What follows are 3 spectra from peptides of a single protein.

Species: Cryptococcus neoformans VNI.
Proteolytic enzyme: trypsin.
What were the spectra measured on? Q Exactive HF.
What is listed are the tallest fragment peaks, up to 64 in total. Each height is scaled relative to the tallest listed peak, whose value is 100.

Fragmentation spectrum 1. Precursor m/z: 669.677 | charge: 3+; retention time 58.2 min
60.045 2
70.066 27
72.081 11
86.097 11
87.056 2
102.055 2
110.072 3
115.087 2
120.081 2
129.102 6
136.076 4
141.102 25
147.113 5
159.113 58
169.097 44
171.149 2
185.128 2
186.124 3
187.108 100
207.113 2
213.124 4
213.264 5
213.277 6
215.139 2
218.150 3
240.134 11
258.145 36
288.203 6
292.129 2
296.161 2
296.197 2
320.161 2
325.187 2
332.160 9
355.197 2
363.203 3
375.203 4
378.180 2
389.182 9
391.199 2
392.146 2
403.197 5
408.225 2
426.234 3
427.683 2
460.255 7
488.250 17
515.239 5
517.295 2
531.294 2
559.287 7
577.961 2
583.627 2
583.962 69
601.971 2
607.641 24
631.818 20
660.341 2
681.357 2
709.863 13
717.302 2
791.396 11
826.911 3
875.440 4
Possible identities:
1) SVAPAYGVPVVLHSDHC(+57.02)AK, secure, 99%
Ions assigned: a1 = 60.045; imm P = 70.066; imm V = 72.081; imm L/I = 86.097; imm H = 110.072; y1-H2O = 129.102; imm Y = 136.076; y1 = 147.113; a2 = 159.113; b2-H2O = 169.097; b2 = 187.108; y2 = 218.150; b3-H2O = 240.134; b3 = 258.145; int AYG = 292.129; int VPV = 296.197; int YGV = 320.161; int PAY = 332.160; b4 = 355.197; y3 = 378.180; int PAYG = 389.182; int AYGV = 391.199; int APAY = 403.197; b5-H2O = 408.225; b5 = 426.234; y7^2 = 427.683; int PAYGV = 488.250; y4 = 515.239; y16^3 = 583.962; y17^3 = 607.641; y11^2 = 631.818; y12^2 = 681.357; y13^2 = 709.863; y6 = 717.302; y14^2 = 791.396; y15^2 = 826.911; y16^2 = 875.440

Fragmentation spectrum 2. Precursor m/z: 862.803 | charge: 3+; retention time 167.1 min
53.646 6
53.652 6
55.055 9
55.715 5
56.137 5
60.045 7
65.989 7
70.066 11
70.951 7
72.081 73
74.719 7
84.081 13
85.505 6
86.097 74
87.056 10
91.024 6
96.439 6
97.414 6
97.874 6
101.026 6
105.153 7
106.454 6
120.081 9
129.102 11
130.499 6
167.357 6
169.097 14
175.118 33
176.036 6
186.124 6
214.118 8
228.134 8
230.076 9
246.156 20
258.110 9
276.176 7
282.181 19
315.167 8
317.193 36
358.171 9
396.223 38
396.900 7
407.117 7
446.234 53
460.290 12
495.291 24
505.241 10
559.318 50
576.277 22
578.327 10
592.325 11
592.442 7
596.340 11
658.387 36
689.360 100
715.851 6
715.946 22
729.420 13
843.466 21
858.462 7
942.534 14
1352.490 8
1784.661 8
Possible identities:
1) DNKFAIPAINVTSSSVVNAVLEAAR, secure, 99%
Ions assigned: imm S = 60.045; imm P = 70.066; imm V = 72.081; imm K-NH3 = 84.081; imm L/I = 86.097; imm N = 87.056; imm F = 120.081; int PA = 169.097; y1 = 175.118; int NV-CO = 186.124; int NV = 214.118; int IN = 228.134; b2 = 230.076; y2 = 246.156; int AIP = 282.181; int NVT = 315.167; y3 = 317.193; b3 = 358.171; int PAIN = 396.223; y4 = 446.234; int KFAI = 460.290; int PAINV = 495.291; b4 = 505.241; y5 = 559.318; b5 = 576.277; b11^2 = 592.325; int PAINVT = 596.340; y6 = 658.387; b6 = 689.360; y7 = 729.420; y8 = 843.466; y9 = 942.534

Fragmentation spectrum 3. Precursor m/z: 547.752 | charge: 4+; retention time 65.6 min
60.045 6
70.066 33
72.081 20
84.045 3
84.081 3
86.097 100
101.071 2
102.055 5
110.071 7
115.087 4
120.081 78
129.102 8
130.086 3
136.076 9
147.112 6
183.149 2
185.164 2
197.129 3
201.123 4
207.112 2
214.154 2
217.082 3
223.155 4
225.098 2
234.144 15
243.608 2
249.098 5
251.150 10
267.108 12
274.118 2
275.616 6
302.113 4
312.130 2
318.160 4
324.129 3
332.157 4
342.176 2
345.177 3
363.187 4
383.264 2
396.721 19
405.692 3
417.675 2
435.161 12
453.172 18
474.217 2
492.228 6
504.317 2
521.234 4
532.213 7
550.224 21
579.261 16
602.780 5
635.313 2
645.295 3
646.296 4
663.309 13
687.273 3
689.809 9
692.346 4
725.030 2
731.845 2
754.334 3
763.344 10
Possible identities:
1) EHGEPLFSSHM(+15.99)LDLSEESK, secure, 99%
Ions assigned: imm S = 60.045; imm P = 70.066; imm E-H2O = 84.045; imm K-NH3 = 84.081; imm L/I = 86.097; a1 = 102.055; imm H = 110.071; imm F = 120.081; y1-H2O = 129.102; y1-NH3 = 130.086; y1 = 147.112; int LS = 201.123; int SE = 217.082; int SH = 225.098; y2 = 234.144; b2-H2O = 249.098; b2 = 267.108; b5^2 = 275.616; int SSH = 312.130; b3 = 324.129; b6^2 = 332.157; y3-H2O = 345.177; y3 = 363.187; b7^2 = 405.692; b4-H2O = 435.161; b4 = 453.172; y4-H2O = 474.217; y4 = 492.228; b5-H2O = 532.213; b5 = 550.224; y5 = 579.261; y10^2 = 602.780; a6 = 635.313; b6-H2O = 645.295; y11^2 = 646.296; b6 = 663.309; y12^2 = 689.809; y6 = 692.346; y13-H2O^2 = 754.334; y13^2 = 763.344

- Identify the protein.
  Fructose-bisphosphate aldolase (CNAG_06770, J9VI18).

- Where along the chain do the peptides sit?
  DNKFAIPAINVTSSSVVNAVLEAAR (27-51), SVAPAYGVPVVLHSDHCAK (95-113), EHGEPLFSSHMLDLSEESK (132-150).

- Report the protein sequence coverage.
  63 of 359 amino acid residues (18%).